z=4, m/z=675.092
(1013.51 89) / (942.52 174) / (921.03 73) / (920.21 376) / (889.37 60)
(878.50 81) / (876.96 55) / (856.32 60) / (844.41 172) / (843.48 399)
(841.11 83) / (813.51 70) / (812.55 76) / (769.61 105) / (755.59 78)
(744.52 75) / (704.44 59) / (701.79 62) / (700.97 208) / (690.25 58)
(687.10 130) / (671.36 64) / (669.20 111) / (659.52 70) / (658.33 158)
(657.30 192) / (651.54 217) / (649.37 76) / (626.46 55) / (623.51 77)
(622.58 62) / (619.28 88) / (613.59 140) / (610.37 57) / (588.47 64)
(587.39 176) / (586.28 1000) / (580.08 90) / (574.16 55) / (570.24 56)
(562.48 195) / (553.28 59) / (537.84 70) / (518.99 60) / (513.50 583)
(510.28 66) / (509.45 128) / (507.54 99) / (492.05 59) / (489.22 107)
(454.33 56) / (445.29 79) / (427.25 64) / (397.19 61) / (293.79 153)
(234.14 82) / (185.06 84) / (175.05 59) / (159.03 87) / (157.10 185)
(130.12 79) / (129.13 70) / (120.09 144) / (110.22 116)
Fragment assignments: y1 +R 175.05 | y4 +NAE 489.22 | y5 +P 586.28 | y5++ 293.79 | y6 +A 657.30 | y7 +W 843.48 | y8 +V 942.52 | y9 +A 1013.51 | y15++ 812.55 | y16++ +G 841.11 | b4 397.19 | b5 +L 510.28 | b8 +IEH 889.37 | b8++ 445.29 | b9++ +Q 509.45 | b10++ +G 537.84 | b13++ +VAG 651.54 | b14++ +V 700.97 | b15++ +H 769.61 | b15+++ 513.50 | b16+++ +F 562.48 | b17++ +A 878.50 | b18+++ +V 619.28 | y1-H2O 157.10 | immonium F 120.09 | immonium W 159.03 | y7 isotope 844.41
ID: MGAHLIEHQGVAGVHFAVWAPNAER [confident]
Modified residues: none
Monoisotopic mass: 2696.3394 Da
Explained intensity: 60%
Bonds covered: 15 of 24
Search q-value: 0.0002
Order taken from the database: M1-H4, I6-H8, V11-G13, N22-E24

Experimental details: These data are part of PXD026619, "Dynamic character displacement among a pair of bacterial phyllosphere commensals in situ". Organisms in this study: Rhizobium sp. Leaf68 and Sphingomonas sp. Leaf257. Digested with trypsin. Note that the data were acquired on Orbitrap Fusion with HCD fragmentation. Fragment tolerance: 0.5 m/z.